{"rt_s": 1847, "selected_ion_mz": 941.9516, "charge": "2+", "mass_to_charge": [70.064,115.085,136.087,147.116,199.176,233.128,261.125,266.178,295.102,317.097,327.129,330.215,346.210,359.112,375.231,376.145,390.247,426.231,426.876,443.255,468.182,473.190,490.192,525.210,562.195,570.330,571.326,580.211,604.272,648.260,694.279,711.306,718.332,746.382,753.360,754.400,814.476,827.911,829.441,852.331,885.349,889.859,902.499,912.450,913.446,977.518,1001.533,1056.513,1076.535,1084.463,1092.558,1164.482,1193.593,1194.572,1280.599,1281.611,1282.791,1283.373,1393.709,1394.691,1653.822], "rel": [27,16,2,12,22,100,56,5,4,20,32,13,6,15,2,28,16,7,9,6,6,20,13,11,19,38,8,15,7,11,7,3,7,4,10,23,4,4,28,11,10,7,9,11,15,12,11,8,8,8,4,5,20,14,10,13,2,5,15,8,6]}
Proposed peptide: NDPYISTDYMIYLFK
Match confidence: 0.99
Mods: none
Theoretical neutral mass: 1881.8859 Da
Protein: glyceraldehyde-3-phosphate dehydrogenase (phosphorylating) (413924, A0A7M7GYR6)
Location: 57-71
Protein's organism: Apis mellifera
Order not fixed by the main ion series: N1-D2, Y9-I11, Y12-F14
Peaks accounted for: 570.330 [y4], 327.129 [b3], 376.145 [int. DPY], 70.064 [imm P], 1193.593 [y9], 390.247 [y3-NH3], 1393.709 [y11], 490.192 [b4], 1281.611 [y10+i], 147.116 [y1], 977.518 [y7], 1280.599 [y10], 571.326 [y4+i], 1394.691 [y11+i], 1653.822 [y13], 1092.558 [y8]

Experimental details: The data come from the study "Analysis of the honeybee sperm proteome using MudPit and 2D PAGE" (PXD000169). Origin (species): Apis mellifera. Recorded for this sample: material: sperm; time: adult male, 2-3 weeks after emergence; method: MudPIT, strong cation exchange then C18, Agilent QTOF. Peptides were produced with trypsin as the protease.